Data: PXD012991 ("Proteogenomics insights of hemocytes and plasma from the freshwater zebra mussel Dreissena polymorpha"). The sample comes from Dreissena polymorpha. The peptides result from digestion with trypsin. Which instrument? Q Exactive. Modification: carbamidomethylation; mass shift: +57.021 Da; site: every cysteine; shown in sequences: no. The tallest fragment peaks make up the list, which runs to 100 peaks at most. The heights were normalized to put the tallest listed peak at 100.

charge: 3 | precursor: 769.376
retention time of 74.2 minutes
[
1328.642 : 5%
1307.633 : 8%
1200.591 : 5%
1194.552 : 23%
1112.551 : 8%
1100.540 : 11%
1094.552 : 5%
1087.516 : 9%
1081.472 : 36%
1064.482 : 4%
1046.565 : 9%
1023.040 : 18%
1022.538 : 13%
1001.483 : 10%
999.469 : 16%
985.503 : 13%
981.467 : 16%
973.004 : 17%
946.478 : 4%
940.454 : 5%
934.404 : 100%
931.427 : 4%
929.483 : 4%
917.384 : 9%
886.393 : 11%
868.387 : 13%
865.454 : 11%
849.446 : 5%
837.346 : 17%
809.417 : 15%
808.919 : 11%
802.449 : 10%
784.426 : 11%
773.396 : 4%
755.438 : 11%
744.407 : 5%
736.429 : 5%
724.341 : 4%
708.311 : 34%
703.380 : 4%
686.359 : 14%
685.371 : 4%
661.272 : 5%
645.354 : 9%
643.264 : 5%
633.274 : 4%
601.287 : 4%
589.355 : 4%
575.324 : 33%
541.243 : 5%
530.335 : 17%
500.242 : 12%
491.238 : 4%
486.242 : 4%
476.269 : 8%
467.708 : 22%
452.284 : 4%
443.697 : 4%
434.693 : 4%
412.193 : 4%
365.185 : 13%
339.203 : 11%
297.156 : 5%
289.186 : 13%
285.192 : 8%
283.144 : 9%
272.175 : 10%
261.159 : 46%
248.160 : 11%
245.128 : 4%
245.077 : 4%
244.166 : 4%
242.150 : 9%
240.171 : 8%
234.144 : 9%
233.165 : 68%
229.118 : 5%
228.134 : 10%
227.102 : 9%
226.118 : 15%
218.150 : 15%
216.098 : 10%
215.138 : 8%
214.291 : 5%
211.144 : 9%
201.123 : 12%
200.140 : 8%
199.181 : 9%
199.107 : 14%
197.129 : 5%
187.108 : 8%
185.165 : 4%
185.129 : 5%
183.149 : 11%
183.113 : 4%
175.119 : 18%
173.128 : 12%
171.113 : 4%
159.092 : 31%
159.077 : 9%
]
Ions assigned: 175.119 y1 +R, 708.311 y6, 837.346 y7 +E, 934.404 y8 +P, 467.708 y8^2, 1081.472 y9 +F, 541.243 y9^2, 1194.552 y10 +I, 1307.633 y11 +I, 661.272 b5, 886.393 b7 +PQ, 443.697 b7^2, 999.469 b8 +I, 500.242 b8^2, 1112.551 b9 +I, 633.274 y5-18, 917.384 y8-17, 643.264 b5-18, 868.387 b7-18, 434.693 b7-18^2, 981.467 b8-18, 491.238 b8-18^2, 1094.552 b9-18, 339.203 int(PQI), 452.284 int(PQII), 159.092 imm(W)
Proposed peptide: ECGKWPQIIIFPEGTCTNR
Certainty: very strong
Modified residues: only the fixed ones
Chemical formula: C101H156N28O30S2
Monoisotopic mass: 2305.0984 Da
Matched intensity: 36%
Protein: EF-hand domain-containing protein (DPMN_179722, A0A9D4IML2)
Position in protein: 186-204
Order not fixed by the main ion series: E1-W5, P6-Q7, G14-N18